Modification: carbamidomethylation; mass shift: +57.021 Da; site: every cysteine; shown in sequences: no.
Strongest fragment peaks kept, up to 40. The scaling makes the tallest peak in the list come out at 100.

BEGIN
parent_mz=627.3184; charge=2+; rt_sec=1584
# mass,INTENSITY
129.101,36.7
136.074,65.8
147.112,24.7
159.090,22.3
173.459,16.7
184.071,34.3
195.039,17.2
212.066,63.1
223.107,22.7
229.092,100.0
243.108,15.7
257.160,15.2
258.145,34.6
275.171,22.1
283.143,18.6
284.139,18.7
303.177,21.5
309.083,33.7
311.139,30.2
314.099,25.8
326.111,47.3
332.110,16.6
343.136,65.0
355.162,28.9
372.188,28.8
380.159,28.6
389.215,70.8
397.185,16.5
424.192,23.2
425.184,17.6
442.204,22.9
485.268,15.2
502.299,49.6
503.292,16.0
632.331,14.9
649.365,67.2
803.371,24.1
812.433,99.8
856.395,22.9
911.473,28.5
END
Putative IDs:
1. NNNVYFLNQK: 99%
Mods: none
Chemical formula: C56H84N16O17
Theoretical neutral mass: 1252.6200 Da
Precursor mass error: +1.8 ppm
Share of listed intensity explained: 71%
Protein match: Polysaccharide deacetylase (HMPREF0397_0556, D5RBH1)
Position in protein: 21-30
Protein's organism: Fusobacterium nucleatum
Identified fragments: 129.101 = y1-H2O, 136.074 = imm(Y), 147.112 = y1, 212.066 = b2-NH3, 229.092 = b2, 243.108 = internal-NQ, 257.160 = y2-H2O, 258.145 = y2-NH3, 275.171 = y2, 283.143 = internal-YF-CO, 311.139 = internal-YF, 326.111 = b3-NH3, 343.136 = b3, 372.188 = y3-NH3, 389.215 = y3, 424.192 = b4-H2O, 425.184 = b4-NH3, 442.204 = b4, 485.268 = y4-NH3, 502.299 = y4, 632.331 = y5-NH3, 649.365 = y5, 812.433 = y6

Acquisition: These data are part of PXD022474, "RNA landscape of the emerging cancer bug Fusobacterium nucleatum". The analysed material came from Fusobacterium nucleatum subsp. nucleatum ATCC 23726. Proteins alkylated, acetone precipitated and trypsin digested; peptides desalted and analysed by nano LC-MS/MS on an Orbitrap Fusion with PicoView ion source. The sample: strain: ATCC 23726. Digested with trypsin. Note that the data were acquired on Orbitrap Fusion with HCD fragmentation.